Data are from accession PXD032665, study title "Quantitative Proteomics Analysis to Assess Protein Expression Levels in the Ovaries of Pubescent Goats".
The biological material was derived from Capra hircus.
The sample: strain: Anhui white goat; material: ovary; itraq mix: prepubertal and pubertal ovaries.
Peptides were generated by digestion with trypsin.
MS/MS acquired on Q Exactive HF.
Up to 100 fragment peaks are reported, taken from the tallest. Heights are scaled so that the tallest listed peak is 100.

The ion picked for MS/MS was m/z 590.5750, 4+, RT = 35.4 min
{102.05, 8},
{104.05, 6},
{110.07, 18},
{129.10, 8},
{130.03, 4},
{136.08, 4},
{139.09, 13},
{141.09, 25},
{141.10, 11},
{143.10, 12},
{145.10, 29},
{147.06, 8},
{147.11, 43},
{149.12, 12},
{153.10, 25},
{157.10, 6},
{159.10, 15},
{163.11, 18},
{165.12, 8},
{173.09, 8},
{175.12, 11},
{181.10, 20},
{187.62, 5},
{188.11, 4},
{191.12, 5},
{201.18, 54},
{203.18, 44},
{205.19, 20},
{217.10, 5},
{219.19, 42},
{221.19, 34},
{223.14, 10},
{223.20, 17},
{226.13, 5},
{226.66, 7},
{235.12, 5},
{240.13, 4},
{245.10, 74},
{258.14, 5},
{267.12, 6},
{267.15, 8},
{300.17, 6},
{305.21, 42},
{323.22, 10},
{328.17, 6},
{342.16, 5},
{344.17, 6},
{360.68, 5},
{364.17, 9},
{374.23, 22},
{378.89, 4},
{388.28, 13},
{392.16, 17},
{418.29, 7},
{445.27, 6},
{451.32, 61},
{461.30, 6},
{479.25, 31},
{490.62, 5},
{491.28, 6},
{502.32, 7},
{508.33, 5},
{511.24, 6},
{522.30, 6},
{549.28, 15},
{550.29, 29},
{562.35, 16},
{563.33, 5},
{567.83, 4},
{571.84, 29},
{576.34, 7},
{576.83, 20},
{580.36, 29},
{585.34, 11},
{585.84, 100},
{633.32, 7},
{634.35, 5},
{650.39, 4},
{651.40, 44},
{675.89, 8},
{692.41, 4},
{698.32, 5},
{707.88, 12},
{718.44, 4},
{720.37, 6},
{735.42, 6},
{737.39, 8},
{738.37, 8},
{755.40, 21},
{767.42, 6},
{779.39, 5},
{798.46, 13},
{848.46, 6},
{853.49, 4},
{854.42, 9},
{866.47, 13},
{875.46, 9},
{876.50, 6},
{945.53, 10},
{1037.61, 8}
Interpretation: [iTRAQ8plex]-C[Propionamide]ATSK[iTRAQ8plex]PM[Oxidation]FFAEK[iTRAQ8plex]
Estimated confidence: 75%
Competing matches: [iTRAQ8plex]-C[Propionamide]ATSK[iTRAQ8plex]P[Oxidation]MFFAEK[iTRAQ8plex] (15%)
These differ only in where the modification sits.
Observed mass: 2358.271 Da
Explained peaks under the best match: y1 = 451.32; y2 = 580.36; y3 = 651.40; y4 = 798.46; y5 = 945.53; b1 = 479.25; b2 = 550.29; b4 = 738.37; b5^2 = 585.84; b6^2 = 634.35; b7^2 = 707.88; y2-H2O = 562.35; y2-NH3 = 563.33; b4-H2O = 720.37; b5-H2O^2 = 576.83; a2 = 522.30; PM[Oxidation]F internal = 392.16; TSK[iTRAQ8plex]P internal = 718.44; immonium E = 102.05; immonium M = 104.05; intact tag = 305.21